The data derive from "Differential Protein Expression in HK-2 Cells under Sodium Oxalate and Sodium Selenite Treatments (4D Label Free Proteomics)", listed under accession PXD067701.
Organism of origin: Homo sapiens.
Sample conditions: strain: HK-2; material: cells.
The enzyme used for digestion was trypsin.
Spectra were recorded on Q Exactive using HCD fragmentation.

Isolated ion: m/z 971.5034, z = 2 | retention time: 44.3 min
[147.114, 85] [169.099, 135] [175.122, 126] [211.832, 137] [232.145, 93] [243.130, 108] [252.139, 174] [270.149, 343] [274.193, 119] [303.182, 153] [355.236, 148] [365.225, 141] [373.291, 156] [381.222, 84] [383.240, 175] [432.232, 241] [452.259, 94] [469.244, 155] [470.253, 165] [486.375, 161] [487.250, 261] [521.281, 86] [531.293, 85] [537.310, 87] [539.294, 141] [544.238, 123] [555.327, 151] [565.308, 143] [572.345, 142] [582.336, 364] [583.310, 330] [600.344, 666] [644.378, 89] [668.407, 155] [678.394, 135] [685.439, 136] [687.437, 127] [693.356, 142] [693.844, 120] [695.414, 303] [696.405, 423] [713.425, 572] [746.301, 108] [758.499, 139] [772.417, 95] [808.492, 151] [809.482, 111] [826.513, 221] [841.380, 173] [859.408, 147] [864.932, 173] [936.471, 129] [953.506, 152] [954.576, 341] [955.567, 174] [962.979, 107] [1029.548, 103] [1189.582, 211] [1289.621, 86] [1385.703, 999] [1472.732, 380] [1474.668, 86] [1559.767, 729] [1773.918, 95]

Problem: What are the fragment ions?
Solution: 175.122 (y1 +R), 232.145 (y2 +G), 303.182 (y3 +A), 432.232 (y4 +E), 531.293 (y5 +V), 644.378 (y6 +L), 1029.548 (y9 +QEQ), 1189.582 (y10 +C(+57.02)), 1385.703 (y12 +PV), 693.356 (y12^2+), 1472.732 (y13 +S), 1559.767 (y14 +S), 1773.918 (y16 +TI), 169.099 (b2 +AP), 270.149 (b3 +T), 383.240 (b4 +I), 252.139 (b3-18), 365.225 (b4-18), 452.259 (b5-18), 539.294 (b6-18), 355.236 (a4), 962.979 (precursor-17^2+)

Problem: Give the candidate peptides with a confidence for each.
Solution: APTISSPVC(+57.02)QEQLVEAGR
Probability: 0.99